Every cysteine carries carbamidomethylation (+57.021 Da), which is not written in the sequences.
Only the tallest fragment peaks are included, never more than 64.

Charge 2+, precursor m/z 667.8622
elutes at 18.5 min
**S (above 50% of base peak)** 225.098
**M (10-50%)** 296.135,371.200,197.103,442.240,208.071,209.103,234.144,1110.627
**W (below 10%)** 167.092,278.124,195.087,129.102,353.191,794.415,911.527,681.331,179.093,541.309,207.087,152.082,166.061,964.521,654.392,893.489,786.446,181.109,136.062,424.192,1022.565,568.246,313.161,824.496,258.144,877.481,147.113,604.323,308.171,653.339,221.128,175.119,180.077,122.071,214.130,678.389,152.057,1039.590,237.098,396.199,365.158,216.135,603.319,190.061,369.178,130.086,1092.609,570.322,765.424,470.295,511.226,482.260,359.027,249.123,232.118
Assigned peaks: 147.113 is y1 +K, 234.144 is y2 +S, 371.200 is y3 +H, 442.240 is y4 +A, 541.309 is y5 +V, 654.392 is y6 +L, 824.496 is y8 +GI, 911.527 is y9 +S, 1039.590 is y10 +Q, 1110.627 is y11 +A, 225.098 is b2 +SH, 296.135 is b3 +A, 424.192 is b4 +Q, 511.226 is b5 +S, 568.246 is b6 +G, 681.331 is b7 +I, 794.415 is b8 +L, 893.489 is b9 +V, 964.521 is b10 +A, 129.102 is y1-H2O, 130.086 is y1-NH3, 216.135 is y2-H2O, 353.191 is y3-H2O, 1022.565 is y10-NH3, 1092.609 is y11-H2O, 207.087 is b2-H2O, 278.124 is b3-H2O, 197.103 is a2, 396.199 is a4, 653.339 is a7, 181.109 is HA-CO internal, 209.103 is HA internal, 258.144 is SGI internal, 308.171 is VAH internal
Assignment: SHAQSGILVAHSK - 0.99
Modifications: none; Elemental formula: C57H95N19O18; Theoretical neutral mass: 1333.7102 Da; Mass error: -0.3 ppm; Share of listed intensity explained: 75%; Backbone bonds with an ion: 11 of 12; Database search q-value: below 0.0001; Measured neutral mass: 1333.710 Da; Order not fixed by the main ion series: S1-H2

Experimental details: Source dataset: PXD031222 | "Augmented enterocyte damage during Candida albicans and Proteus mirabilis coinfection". The study covers Candida albicans and Proteus mirabilis HI4320. The sample: strain: HI4320; medium: KBM cell culture medium; treatment: none (unconditioned medium); time: 5 h. Enzyme used for proteolysis: trypsin. The instrument in this experiment was Q Exactive HF.